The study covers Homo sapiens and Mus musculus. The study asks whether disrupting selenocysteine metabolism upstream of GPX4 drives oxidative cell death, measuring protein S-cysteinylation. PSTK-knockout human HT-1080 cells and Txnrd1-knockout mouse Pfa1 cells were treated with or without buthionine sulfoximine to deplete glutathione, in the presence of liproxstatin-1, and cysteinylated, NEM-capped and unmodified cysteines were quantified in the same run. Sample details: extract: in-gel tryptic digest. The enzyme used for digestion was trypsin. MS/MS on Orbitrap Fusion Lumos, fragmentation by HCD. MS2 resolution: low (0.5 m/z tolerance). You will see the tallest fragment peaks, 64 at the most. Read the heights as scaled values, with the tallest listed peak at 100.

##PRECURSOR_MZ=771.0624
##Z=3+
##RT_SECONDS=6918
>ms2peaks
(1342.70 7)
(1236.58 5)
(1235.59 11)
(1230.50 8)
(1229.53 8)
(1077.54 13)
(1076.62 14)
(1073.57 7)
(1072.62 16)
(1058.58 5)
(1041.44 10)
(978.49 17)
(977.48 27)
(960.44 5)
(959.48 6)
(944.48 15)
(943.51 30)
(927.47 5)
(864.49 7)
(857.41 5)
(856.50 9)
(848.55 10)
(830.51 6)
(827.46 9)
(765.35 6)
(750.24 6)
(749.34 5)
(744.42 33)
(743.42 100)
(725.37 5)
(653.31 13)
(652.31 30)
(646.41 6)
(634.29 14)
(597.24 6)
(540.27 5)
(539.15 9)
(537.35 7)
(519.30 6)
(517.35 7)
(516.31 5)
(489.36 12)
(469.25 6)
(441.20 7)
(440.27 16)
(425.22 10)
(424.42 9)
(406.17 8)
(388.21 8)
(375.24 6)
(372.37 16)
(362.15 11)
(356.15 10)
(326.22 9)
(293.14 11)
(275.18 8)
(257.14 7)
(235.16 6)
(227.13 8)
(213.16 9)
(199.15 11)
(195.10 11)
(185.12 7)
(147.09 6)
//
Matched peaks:
mz,ion
147.09,y1 +K
275.18,y2 +Q
388.21,y3 +L
517.35,y4 +E
646.41,y5 +E
743.42,y6 +P
372.37,y6++
856.50,y7 +L
943.51,y8 +S
1072.62,y9 +E
1235.59,y10 +Y
213.16,b2 +[+42.0106]-LG
537.35,b6
652.31,b7 +D
749.34,b8 +P
848.55,b9 +V
977.48,b10 +E
489.36,b10++
1076.62,b11 +V
539.15,b11++
257.14,y2-H2O
725.37,y6-H2O
195.10,b2-H2O
293.14,b3-NH3
406.17,b5-H2O
519.30,b6-H2O
634.29,b7-H2O
959.48,b10-H2O
1058.58,b11-H2O
185.12,a2
653.31,b7 isotope
744.42,y6 isotope
857.41,y7 isotope
978.49,b10 isotope
1073.57,y9 isotope
1236.58,y10 isotope
Interpretation: [+42.0106]-LGPGGLDPVEVYESLPEELQK
Match confidence: about even
Precursor neutral mass: 2310.165 Da